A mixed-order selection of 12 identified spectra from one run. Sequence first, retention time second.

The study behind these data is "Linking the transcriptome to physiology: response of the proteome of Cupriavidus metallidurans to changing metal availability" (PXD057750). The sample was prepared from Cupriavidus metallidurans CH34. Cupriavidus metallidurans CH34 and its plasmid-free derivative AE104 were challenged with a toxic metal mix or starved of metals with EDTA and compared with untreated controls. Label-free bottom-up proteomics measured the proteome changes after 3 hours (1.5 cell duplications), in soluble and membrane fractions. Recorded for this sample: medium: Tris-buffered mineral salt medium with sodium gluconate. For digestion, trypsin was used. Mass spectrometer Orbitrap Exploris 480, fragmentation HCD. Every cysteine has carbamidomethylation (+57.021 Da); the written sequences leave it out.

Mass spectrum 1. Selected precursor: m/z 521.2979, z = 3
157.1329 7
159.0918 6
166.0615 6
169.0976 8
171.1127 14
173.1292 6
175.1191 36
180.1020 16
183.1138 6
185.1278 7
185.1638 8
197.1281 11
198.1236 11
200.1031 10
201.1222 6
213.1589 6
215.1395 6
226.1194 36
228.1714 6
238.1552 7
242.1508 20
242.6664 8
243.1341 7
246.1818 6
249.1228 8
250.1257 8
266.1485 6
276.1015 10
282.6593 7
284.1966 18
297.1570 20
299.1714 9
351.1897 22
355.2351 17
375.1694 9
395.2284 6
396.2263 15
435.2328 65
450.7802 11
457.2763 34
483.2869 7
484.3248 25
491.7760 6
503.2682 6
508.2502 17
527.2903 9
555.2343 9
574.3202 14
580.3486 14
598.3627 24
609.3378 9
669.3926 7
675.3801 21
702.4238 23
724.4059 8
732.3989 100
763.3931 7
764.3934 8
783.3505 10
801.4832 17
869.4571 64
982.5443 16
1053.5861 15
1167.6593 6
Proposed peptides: {"PQAVIAIHGGAGTITR": "very high"}
Peak identities: {"157.1329": "internal IA-CO", "171.1127": "internal AV", "175.1191": "y1+", "185.1278": "internal IA", "185.1638": "internal VI-CO", "197.1281": "internal TI-H2O", "198.1236": "a2+", "200.1031": "internal QA", "213.1589": "internal VI", "215.1395": "internal TI", "226.1194": "b2+", "284.1966": "internal AVI", "297.1570": "b3+", "299.1714": "internal QAV", "355.2351": "internal AVIA", "396.2263": "b4+", "435.2328": "y9++", "491.7760": "y10++", "527.2903": "y11++", "580.3486": "b6+", "675.3801": "y7+", "724.4059": "y15-NH3++", "732.3989": "y8+", "869.4571": "y9+", "982.5443": "y10+", "1053.5861": "y11+"}
RT (min): 54.7

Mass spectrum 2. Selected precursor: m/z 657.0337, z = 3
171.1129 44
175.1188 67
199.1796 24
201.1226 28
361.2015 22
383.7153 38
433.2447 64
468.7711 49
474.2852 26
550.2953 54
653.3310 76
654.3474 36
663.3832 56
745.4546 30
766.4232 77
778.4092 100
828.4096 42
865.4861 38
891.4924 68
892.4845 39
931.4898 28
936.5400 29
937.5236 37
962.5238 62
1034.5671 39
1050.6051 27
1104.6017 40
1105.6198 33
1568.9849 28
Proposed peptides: {"AARPQELVAAALDLFVER": "very high"}
Peak identities: {"171.1129": "internal VA", "175.1188": "y1+", "383.7153": "b7++", "433.2447": "b8++", "468.7711": "b9++", "550.2953": "y4+", "653.3310": "b6+", "663.3832": "y5+", "766.4232": "b7+", "778.4092": "y6+", "865.4861": "b8+", "891.4924": "y7+", "936.5400": "b9+", "962.5238": "y8+", "1104.6017": "y10+"}
RT (min): 158.5

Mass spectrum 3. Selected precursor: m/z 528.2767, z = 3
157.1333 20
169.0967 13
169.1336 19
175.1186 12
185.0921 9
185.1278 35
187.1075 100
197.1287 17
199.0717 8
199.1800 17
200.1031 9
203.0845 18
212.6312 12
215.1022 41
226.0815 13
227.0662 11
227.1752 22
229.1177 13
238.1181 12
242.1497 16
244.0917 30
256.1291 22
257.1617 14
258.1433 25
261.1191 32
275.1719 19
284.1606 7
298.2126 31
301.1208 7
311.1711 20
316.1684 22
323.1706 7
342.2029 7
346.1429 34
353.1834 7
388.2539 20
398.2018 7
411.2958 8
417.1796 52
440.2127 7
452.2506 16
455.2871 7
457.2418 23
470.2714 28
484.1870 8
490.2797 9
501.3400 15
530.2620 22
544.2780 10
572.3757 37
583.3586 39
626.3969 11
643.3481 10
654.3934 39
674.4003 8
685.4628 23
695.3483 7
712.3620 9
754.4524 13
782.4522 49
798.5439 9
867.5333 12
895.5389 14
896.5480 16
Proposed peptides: {"DVMALLLDPASPVNQ": "very high"}
Peak identities: {"187.1075": "a2+", "215.1022": "b2+", "238.1181": "internal PAS-H2O", "244.0917": "y2-NH3+", "256.1291": "internal PAS", "261.1191": "y2+", "284.1606": "internal SPV", "298.2126": "internal ALL", "311.1711": "internal PVN", "316.1684": "internal MAL", "342.2029": "internal LLD", "346.1429": "b3+", "353.1834": "internal PASP", "398.2018": "internal SPVN", "411.2958": "internal ALLL", "417.1796": "b4+", "440.2127": "y4-NH3+", "452.2506": "internal PASPV", "455.2871": "internal LLLD", "457.2418": "y4+", "530.2620": "b5+", "544.2780": "y5+", "643.3481": "b6+", "712.3620": "y7+"}
Probably co-isolated: LRAELAQLLALLQK, charge 3, m/z 527.33; its peaks: y2+ 275.1719, y3+ 388.2539, b4+ 470.2714, y4+ 501.3400, y5+ 572.3757, b5+ 583.3586, b6+ 654.3934, y6+ 685.4628, b7+ 782.4522, y7+ 798.5439, b8+ 895.5389
RT (min): 148.7

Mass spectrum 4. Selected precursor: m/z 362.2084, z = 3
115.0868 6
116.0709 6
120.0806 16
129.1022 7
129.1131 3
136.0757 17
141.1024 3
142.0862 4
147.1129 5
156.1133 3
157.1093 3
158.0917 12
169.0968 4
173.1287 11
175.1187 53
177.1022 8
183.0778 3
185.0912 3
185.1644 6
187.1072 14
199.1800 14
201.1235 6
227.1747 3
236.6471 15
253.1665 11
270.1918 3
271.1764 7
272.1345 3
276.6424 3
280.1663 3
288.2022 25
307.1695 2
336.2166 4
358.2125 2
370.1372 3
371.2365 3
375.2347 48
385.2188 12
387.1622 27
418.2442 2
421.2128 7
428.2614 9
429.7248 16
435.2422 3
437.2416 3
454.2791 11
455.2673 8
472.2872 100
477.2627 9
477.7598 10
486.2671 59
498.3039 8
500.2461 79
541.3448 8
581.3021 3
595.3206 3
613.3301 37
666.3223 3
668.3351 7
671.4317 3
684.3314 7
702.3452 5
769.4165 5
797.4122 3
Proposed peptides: {"LLRDDPSLR": "very high"}
Peak identities: {"129.1131": "immonium R", "157.1093": "y1-H2O+", "158.0917": "y1-NH3+", "173.1287": "internal SL-CO", "175.1187": "y1+", "185.0912": "internal PS", "199.1800": "a2+", "201.1235": "internal SL", "227.1747": "b2+", "236.6471": "y4++", "270.1918": "y2-H2O+", "271.1764": "y2-NH3+", "272.1345": "internal RD", "288.2022": "y2+", "307.1695": "b5++", "358.2125": "y3-NH3+", "375.2347": "y3+", "385.2188": "internal LRD", "387.1622": "internal RDD", "421.2128": "y7-NH3++", "429.7248": "y7++", "454.2791": "y4-H2O+", "472.2872": "y4+", "477.2627": "y8-H2O++", "477.7598": "y8-H2O++ isotope", "486.2671": "y8++", "498.3039": "b4+", "500.2461": "internal LRDD", "595.3206": "b5-H2O+", "613.3301": "b5+", "684.3314": "y6-H2O+", "702.3452": "y6+", "769.4165": "a7+", "797.4122": "b7+"}
RT (min): 32.2

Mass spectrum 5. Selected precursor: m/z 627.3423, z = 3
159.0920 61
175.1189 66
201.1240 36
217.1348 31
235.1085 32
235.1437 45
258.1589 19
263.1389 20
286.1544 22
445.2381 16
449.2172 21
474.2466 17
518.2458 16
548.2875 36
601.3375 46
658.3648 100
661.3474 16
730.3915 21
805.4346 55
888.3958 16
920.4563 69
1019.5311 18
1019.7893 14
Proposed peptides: {"YVWVISLVDFGGQQIR": "very high"}
Peak identities: {"159.0920": "immonium W", "175.1189": "y1+", "201.1240": "internal IS", "235.1437": "a2+", "258.1589": "internal VW-CO", "263.1389": "b2+", "286.1544": "internal VW", "449.2172": "b3+", "548.2875": "b4+", "601.3375": "y5+", "658.3648": "y6+", "730.3915": "b6-H2O+", "805.4346": "y7+", "920.4563": "y8+", "1019.5311": "y9+"}
RT (min): 157.4

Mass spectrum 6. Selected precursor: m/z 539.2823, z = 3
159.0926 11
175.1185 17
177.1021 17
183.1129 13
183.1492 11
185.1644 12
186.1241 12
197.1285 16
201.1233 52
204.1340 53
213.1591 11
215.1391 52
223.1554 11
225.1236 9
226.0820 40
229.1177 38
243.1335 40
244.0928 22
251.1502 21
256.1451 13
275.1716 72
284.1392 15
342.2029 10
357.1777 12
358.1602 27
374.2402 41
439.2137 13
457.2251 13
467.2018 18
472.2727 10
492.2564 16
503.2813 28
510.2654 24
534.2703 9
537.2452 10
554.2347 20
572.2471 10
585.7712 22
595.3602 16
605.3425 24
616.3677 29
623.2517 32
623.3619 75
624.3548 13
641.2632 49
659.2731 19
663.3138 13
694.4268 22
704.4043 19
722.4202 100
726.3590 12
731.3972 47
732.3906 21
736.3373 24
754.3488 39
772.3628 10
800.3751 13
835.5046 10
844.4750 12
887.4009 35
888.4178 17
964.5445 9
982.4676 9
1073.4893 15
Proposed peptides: {"EAFHSSILDLEVAGK": "very high"}
Peak identities: {"186.1241": "y2-H2O+", "204.1340": "y2+", "275.1716": "y3+", "342.2029": "internal ILD", "357.1777": "internal EVAG", "358.1602": "internal DLE", "374.2402": "y4+", "467.2018": "b4-H2O+", "503.2813": "y5+", "554.2347": "b5-H2O+", "572.2471": "b5+", "616.3677": "y6+", "641.2632": "b6-H2O+", "659.2731": "b6+", "726.3590": "b14-H2O++", "731.3972": "y7+", "754.3488": "b7-H2O+", "772.3628": "b7+", "844.4750": "y8+", "982.4676": "b9-H2O+"}
RT (min): 92.5

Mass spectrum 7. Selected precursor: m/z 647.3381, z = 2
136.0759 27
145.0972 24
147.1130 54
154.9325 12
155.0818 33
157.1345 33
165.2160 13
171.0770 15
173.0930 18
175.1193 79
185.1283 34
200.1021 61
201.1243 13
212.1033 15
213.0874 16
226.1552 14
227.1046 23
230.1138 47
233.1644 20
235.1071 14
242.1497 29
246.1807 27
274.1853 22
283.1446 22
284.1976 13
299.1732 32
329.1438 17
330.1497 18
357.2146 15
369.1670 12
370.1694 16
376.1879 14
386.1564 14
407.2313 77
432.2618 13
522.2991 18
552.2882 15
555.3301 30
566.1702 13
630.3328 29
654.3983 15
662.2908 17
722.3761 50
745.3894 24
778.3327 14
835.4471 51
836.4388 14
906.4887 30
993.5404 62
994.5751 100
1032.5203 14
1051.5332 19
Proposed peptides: {"ATQSAIAEFEVK": "very high"}
Peak identities: {"145.0972": "a2+", "147.1130": "y1+", "155.0818": "b2-H2O+", "173.0930": "b2+", "246.1807": "y2+", "283.1446": "b3-H2O+", "357.2146": "y3-H2O+", "370.1694": "b4-H2O+", "376.1879": "internal FEV", "522.2991": "y4+", "552.2882": "y10-H2O++", "722.3761": "y6+", "835.4471": "y7+", "906.4887": "y8+", "993.5404": "y9+"}
RT (min): 74.4

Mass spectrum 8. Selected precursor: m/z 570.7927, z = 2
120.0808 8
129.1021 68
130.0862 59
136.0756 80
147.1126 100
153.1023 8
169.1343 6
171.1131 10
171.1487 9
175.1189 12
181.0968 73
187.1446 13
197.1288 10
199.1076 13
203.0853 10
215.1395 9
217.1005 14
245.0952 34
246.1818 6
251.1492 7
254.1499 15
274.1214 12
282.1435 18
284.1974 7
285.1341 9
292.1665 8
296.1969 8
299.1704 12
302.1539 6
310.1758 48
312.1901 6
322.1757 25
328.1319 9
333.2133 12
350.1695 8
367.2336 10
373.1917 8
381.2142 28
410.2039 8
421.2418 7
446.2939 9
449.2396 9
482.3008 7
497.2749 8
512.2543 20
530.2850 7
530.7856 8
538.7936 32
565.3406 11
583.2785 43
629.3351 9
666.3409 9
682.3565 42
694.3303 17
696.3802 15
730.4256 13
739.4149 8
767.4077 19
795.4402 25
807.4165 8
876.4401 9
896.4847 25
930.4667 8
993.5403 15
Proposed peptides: {"M[+15.9949]PTLVAMAYK": "very high"}
Peak identities: {"129.1021": "y1-H2O+", "130.0862": "y1-NH3+", "136.0756": "immonium Y", "147.1126": "y1+", "171.1131": "internal VA", "181.0968": "b2-CH4SO+", "187.1446": "internal TL-CO", "197.1288": "internal TL-H2O", "199.1076": "internal PT", "203.0853": "internal AM", "215.1395": "internal TL", "217.1005": "a2+", "245.0952": "b2+", "274.1214": "internal AMA", "282.1435": "b3-CH4SO+", "284.1974": "internal LVA", "292.1665": "y2-H2O+", "302.1539": "internal VAM", "310.1758": "y2+", "312.1901": "internal PTL", "328.1319": "b3-H2O+", "373.1917": "internal VAMA", "381.2142": "y3+", "497.2749": "y9++", "512.2543": "y4+", "538.7936": "parent-CH4SO++", "629.3351": "b6+", "682.3565": "y6+", "767.4077": "b8-CH4SO+", "795.4402": "y7+", "896.4847": "y8+", "993.5403": "y9+"}
RT (min): 67.8

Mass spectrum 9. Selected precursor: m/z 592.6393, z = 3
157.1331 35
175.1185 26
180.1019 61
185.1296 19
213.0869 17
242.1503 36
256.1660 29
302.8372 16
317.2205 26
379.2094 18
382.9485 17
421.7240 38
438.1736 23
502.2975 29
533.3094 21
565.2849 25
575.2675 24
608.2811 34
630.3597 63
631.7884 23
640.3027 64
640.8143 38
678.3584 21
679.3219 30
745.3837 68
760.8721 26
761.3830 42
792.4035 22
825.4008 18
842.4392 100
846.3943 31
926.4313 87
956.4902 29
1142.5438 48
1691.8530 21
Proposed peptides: {"AAIAGLHGENPDQNAGIK": "very high"}
Peak identities: {"157.1331": "internal AI-CO", "185.1296": "internal AI", "213.0869": "internal PD", "242.1503": "internal IAG", "256.1660": "b3+", "317.2205": "y3+", "379.2094": "internal AGLH", "421.7240": "y8++", "438.1736": "internal HGEN", "502.2975": "y5+", "630.3597": "y6+", "631.7884": "y12-NH3++", "640.3027": "y12++", "745.3837": "y7+", "760.8721": "y15++", "825.4008": "y8-NH3+", "842.4392": "y8+", "956.4902": "y9+", "1142.5438": "y11+"}
RT (min): 43.0

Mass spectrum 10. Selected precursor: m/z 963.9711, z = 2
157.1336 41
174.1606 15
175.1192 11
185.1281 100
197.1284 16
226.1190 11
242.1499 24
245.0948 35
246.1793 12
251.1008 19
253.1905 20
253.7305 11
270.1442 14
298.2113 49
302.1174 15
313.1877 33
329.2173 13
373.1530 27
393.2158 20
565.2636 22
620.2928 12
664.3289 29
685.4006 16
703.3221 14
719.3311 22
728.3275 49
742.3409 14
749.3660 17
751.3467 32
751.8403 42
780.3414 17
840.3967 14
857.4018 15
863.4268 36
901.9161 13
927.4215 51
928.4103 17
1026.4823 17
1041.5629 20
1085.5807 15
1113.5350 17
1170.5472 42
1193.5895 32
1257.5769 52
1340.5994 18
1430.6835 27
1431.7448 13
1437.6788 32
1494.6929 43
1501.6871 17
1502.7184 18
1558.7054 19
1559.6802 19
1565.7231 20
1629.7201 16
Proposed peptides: {"IAIAGPM[+15.9949]SGSVAQYGDM[+15.9949]VK": "very high"}
Peak identities: {"157.1336": "a2+", "185.1281": "b2+", "226.1190": "internal AGP", "242.1499": "internal IAG", "245.0948": "internal PM[+15.9949]", "246.1793": "y2+", "298.2113": "b3+", "302.1174": "internal GPM[+15.9949]", "313.1877": "internal AIAG", "329.2173": "y3-CH4SO+", "373.1530": "internal AGPM[+15.9949]", "393.2158": "y3+", "565.2636": "y5+", "620.2928": "y12-H2O++", "664.3289": "y6-CH4SO+", "728.3275": "y6+", "863.4268": "y8-CH4SO+", "927.4215": "y8+", "1026.4823": "y9+", "1113.5350": "y10+", "1170.5472": "y11+", "1257.5769": "y12+", "1494.6929": "y15-CH4SO+", "1565.7231": "y16-CH4SO+", "1629.7201": "y16+"}
RT (min): 74.2

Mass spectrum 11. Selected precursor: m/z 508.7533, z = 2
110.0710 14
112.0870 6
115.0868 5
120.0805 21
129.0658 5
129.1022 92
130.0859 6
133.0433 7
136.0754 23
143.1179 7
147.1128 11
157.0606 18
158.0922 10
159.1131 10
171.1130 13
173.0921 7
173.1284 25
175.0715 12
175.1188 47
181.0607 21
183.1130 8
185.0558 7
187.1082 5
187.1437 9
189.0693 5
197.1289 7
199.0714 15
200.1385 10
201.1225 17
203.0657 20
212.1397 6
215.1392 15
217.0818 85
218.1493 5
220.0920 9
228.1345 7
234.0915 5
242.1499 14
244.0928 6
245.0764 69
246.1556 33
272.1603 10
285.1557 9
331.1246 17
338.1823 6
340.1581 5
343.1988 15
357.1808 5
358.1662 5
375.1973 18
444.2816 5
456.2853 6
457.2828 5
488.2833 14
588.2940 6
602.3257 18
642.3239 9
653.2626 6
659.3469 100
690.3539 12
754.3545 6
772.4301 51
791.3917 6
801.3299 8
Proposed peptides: {"DELGNIEAR": "very high"}
Peak identities: {"112.0870": "immonium R-NH3", "143.1179": "internal LG-CO", "158.0922": "y1-NH3+", "171.1130": "internal LG", "175.1188": "y1+", "200.1385": "internal NI-CO", "217.0818": "a2+", "228.1345": "internal NI", "245.0764": "b2+", "246.1556": "y2+", "285.1557": "internal LGN", "375.1973": "y3+", "488.2833": "y4+", "602.3257": "y5+", "642.3239": "y6-NH3+", "659.3469": "y6+", "772.4301": "y7+"}
RT (min): 40.3

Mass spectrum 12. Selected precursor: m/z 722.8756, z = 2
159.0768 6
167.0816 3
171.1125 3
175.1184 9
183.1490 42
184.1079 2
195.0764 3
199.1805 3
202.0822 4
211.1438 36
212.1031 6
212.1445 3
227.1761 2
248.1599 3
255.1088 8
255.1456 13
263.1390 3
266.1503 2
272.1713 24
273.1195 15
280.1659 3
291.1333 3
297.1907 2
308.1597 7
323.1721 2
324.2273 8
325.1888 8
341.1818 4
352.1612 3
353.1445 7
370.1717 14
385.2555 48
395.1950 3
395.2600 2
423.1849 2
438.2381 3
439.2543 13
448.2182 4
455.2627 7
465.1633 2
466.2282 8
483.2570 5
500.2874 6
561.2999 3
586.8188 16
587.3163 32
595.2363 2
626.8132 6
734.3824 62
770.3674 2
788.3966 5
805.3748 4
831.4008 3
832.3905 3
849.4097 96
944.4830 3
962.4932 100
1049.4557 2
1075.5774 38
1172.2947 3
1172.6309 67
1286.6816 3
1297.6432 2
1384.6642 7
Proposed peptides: {"ASNPLLDFSDLPR": "very high"}
Peak identities: {"159.0768": "b2+", "175.1184": "y1+", "183.1490": "internal PL-CO", "184.1079": "internal NP-CO", "199.1805": "internal LL-CO", "202.0822": "internal SN", "211.1438": "internal PL", "212.1031": "internal NP", "212.1445": "internal PL isotope", "227.1761": "internal LL", "255.1088": "b3-H2O+", "255.1456": "y2-NH3+", "272.1713": "y2+", "273.1195": "b3+", "324.2273": "internal PLL", "325.1888": "internal NPL", "352.1612": "b4-H2O+", "353.1445": "b4-NH3+", "370.1717": "b4+", "385.2555": "y3+", "439.2543": "internal PLLD", "455.2627": "a5+", "465.1633": "internal DFSD", "466.2282": "b5-NH3+", "483.2570": "b5+", "500.2874": "y4+", "586.8188": "y10++", "587.3163": "y5+", "734.3824": "y6+", "831.4008": "y7-H2O+", "832.3905": "y7-NH3+", "849.4097": "y7+", "944.4830": "y8-H2O+", "962.4932": "y8+", "1075.5774": "y9+", "1172.6309": "y10+", "1286.6816": "y11+"}
RT (min): 117.8